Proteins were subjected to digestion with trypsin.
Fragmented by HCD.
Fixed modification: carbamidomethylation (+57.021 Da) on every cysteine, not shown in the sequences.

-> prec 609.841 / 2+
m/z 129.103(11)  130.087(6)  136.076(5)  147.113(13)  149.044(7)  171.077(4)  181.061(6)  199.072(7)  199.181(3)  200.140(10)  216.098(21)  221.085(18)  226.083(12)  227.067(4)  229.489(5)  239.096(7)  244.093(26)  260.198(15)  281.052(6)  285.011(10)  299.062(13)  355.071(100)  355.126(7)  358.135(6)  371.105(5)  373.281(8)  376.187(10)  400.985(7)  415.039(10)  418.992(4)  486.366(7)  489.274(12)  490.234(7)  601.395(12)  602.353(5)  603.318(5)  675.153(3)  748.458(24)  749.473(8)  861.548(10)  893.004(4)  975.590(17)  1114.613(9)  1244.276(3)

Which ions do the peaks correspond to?
y1-H2O 129.103, y1-NH3 130.087, y1 147.113, a2 216.098, b2-H2O 226.083, b2-NH3 227.067, b2 244.093, y2 260.198, b3 358.135, y3 373.281, int IFD 376.187, y4 486.366, int IFDL 489.274, int NIFD 490.234, y5 601.395, y6 748.458, y7 861.548, y8 975.590

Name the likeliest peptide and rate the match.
{"NENIFDLILK": "99%"}

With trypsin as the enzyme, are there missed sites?
Count: 0.

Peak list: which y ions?
y1, y2, y3, y4, y5, y6, y7 and y8.

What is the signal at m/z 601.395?
The peak at m/z 601.395 belongs to y5, i.e. the last 5 residues (DLILK), charge 1+.

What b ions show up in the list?
b2 and b3.